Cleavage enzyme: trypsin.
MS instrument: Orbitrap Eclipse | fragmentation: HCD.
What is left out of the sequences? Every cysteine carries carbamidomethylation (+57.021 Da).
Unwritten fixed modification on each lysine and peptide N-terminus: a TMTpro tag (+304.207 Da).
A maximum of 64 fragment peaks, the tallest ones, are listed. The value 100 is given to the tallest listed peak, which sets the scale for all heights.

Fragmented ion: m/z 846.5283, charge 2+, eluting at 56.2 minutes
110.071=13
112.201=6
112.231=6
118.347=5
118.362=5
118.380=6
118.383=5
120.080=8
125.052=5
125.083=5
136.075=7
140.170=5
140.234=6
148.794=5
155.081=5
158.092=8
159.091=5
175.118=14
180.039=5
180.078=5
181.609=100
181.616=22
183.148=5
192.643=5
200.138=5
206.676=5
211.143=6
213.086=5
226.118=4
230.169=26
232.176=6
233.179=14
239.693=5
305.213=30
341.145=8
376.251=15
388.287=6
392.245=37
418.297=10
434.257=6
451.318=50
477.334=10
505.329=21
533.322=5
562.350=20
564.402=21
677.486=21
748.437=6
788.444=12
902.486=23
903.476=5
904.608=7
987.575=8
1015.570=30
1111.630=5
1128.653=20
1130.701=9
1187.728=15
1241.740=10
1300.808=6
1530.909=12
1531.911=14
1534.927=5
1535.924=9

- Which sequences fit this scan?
  1) SLGPENLLLK, high, 99%

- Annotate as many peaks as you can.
  m/z 451.318: y1 +K
m/z 564.402: y2 +L
m/z 677.486: y3 +L
m/z 904.608: y5 +NL
m/z 1130.701: y7 +PE
m/z 1187.728: y8 +G
m/z 1300.808: y9 +L
m/z 392.245: b1 +S
m/z 505.329: b2 +L
m/z 562.350: b3 +G
m/z 788.444: b5 +PE
m/z 902.486: b6 +N
m/z 1015.570: b7 +L
m/z 1128.653: b8 +L
m/z 1241.740: b9 +L
m/z 1111.630: b8-NH3
m/z 477.334: a2
m/z 987.575: a7
m/z 155.081: int GP
m/z 341.145: int PEN
m/z 305.213: whole tag

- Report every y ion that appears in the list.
  y1, y2, y3, y5, y7, y8 and y9.

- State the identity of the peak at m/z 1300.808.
  The peak at m/z 1300.808 is y9: the last 9 residues (LGPENLLLK), charge 1+.

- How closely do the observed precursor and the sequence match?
  Taking 846.5312 as the calculated m/z, the error equals -3.4 ppm.

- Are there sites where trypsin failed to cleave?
  It has none.